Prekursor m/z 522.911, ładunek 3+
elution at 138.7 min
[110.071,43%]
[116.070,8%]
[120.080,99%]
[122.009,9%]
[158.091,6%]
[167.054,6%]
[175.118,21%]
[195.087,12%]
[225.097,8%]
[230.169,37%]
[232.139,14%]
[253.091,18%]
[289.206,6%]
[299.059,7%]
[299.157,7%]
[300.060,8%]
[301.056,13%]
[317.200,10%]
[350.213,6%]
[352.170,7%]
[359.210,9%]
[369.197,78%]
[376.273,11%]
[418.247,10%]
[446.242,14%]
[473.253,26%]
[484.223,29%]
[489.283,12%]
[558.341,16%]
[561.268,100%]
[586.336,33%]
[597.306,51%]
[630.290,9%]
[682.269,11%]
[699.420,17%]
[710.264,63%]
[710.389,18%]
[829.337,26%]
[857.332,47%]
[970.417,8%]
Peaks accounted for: y1 at 175.12, y2 at 232.14, y3 at 369.20, y4 at 484.22, y5 at 597.31, y5 2+ at 299.16, y6 at 710.39, b1 at 317.20, b2 at 446.24, b3 at 561.27, b4 at 710.26, b5 at 857.33, b6 at 970.42, y1-NH3 at 158.09, y3-NH3 at 352.17, a1 at 289.21, a2 at 418.25, a4 at 682.27, a5 at 829.34, HG internal at 195.09, DH-CO internal at 225.10, DH internal at 253.09, immonium H at 110.07, immonium F at 120.08, whole tag at 230.17
Possible peptides: {"[+229.1629]-SEDC[+45.9877]FILDHGR": "99%"}
Elemental formula: C63[13C]4H104N17[15N]O21S2 | Calculated mass: 1565.7169 Da | Explained intensity: 80% | Bond coverage: 10 of 10 | Neutral mass: 1565.711 Da | Residues the ladder does not order: none

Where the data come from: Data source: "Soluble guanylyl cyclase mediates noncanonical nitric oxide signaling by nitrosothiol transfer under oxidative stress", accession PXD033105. The study's record names Mus musculus and Rattus norvegicus. Digestion was done with trypsin. The experiment used Q Exactive HF as its mass spectrometer.